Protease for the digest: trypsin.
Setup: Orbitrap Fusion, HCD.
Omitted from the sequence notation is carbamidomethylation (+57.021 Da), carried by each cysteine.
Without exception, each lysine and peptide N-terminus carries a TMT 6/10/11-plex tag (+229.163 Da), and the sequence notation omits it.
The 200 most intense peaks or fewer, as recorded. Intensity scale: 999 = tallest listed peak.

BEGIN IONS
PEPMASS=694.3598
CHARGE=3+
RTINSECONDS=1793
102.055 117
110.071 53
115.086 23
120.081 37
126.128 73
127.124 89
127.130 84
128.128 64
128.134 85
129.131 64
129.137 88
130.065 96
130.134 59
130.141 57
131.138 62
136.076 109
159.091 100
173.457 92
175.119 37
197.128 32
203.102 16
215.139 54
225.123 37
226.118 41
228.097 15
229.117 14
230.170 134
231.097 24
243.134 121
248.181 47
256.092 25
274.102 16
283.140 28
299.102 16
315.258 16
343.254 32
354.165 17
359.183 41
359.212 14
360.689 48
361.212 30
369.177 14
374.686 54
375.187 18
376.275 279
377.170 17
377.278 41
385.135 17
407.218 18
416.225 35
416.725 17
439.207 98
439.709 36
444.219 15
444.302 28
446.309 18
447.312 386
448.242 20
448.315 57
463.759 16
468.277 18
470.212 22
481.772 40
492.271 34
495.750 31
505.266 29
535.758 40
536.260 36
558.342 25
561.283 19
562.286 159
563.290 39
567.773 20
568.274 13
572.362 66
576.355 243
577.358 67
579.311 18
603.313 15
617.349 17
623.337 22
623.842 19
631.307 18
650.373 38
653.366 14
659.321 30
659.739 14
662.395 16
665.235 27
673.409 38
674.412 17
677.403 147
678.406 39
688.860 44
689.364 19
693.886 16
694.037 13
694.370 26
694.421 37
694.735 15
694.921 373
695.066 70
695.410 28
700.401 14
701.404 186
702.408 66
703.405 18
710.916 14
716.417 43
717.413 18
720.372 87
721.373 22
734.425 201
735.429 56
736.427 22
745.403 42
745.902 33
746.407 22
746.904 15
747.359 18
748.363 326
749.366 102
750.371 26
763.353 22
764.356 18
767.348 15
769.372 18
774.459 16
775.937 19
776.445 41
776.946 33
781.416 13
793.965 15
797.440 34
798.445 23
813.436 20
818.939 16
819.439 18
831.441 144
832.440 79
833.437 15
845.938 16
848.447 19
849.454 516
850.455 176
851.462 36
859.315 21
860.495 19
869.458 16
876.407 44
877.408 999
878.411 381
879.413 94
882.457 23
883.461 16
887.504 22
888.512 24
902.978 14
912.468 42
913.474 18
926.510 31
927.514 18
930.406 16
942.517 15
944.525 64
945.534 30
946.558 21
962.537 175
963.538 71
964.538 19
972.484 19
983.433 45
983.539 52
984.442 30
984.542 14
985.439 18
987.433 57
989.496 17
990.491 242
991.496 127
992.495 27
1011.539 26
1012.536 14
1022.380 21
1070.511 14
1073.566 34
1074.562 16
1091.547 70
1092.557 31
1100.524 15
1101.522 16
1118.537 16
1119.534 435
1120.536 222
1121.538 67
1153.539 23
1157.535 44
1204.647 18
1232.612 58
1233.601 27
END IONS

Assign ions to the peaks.
y1 = 376.275; y2 = 447.312; y3 = 576.355; y4 = 677.403; y5 = 734.425; y6 = 849.454; y7 = 962.537; y7^2 = 481.772; b1 = 361.212; b2 = 448.242; b3 = 505.266; b4 = 562.286; b5 = 748.363; b6 = 877.408; b7 = 990.491; b8 = 1119.534; b9 = 1232.612; y3-H2O = 558.342; y5-H2O = 716.417; y6-H2O = 831.441; y6-H2O^2 = 416.225; y7-H2O = 944.525; y8-H2O = 1073.566; b7-H2O = 972.484; b8-H2O = 1101.522; a5 = 720.372; int(TE-CO) = 203.102; int(EL-CO) = 215.139; int(EL-H2O) = 225.123; int(LN[+0.9840]) = 229.117; int(TE) = 231.097; int(EL) = 243.134; int(N[+0.9840]GT-H2O) = 256.092; int(N[+0.9840]GT) = 274.102; Imm-E = 102.055; Imm-W = 159.091; tag ion = 230.170; tag reporter = 126.128; tag reporter = 127.124; tag reporter = 127.130; tag reporter = 128.128; tag reporter = 128.134; tag reporter = 129.131; tag reporter = 129.137; tag reporter = 130.134; tag reporter = 130.141; tag reporter = 131.138; y1 iso1 = 377.278; y6-H2O^2 iso1 = 416.725; y2 iso1 = 448.315; b4 iso1 = 563.290; y3 iso1 = 577.358; y4 iso1 = 678.406; a5 iso1 = 721.373; y5 iso1 = 735.429; y5 iso2 = 736.427; b5 iso1 = 749.366; b5 iso2 = 750.371; y6-H2O iso1 = 832.440; y6-H2O iso2 = 833.437; y6 iso1 = 850.455; y6 iso2 = 851.462; b6 iso1 = 878.411; b6 iso2 = 879.413; y7-H2O iso1 = 945.534; y7 iso1 = 963.538; y7 iso2 = 964.538; b7 iso1 = 991.496; b7 iso2 = 992.495; y8-H2O iso1 = 1074.562; b8 iso1 = 1120.536; b8 iso2 = 1121.538

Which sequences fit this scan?
* MSGGWELELN[+0.9840]GTEAK (0.99)